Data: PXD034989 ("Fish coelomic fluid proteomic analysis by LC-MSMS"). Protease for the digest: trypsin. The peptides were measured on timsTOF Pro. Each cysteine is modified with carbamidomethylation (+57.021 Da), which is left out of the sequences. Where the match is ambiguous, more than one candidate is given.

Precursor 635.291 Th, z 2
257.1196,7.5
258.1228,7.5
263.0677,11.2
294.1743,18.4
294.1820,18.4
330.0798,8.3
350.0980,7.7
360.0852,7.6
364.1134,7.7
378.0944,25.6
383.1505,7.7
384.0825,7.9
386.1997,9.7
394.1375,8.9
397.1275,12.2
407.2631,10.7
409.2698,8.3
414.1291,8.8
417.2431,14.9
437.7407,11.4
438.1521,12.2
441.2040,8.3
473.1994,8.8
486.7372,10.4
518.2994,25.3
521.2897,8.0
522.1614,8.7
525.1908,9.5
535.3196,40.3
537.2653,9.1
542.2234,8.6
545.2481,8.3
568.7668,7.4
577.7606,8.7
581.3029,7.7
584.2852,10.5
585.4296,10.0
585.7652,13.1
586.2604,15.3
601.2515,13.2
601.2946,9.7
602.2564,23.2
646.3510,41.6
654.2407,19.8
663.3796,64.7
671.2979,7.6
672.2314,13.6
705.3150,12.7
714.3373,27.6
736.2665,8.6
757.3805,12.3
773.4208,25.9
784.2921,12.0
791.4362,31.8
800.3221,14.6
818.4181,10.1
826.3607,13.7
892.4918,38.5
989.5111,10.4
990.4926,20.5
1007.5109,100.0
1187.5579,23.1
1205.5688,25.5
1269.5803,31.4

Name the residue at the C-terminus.
Lysine, i.e. K.

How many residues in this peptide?
10 amino acid residues.

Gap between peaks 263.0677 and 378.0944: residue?
Observed 115.0267, residue mass 115.0269, matched to aspartate (D).

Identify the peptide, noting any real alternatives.
#1 DM(ox)DTQQQLFK (confidence 0.99)

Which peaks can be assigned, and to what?
263.0677 b2, 294.1820 y2, 350.0980 a3, 360.0852 b3-H2O, 364.1134 int. M(ox)DT, 378.0944 b3, 407.2631 y3, 437.7407 y7-H2O(2+), 473.1994 int. DTQQ, 518.2994 y4-NH3, 535.3196 y4, 568.7668 y9-H2O(2+), 646.3510 y5-NH3, 663.3796 y5, 791.4362 y6, 892.4918 y7, 990.4926 y8-NH3, 1007.5109 y8

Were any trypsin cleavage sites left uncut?
No missed sites.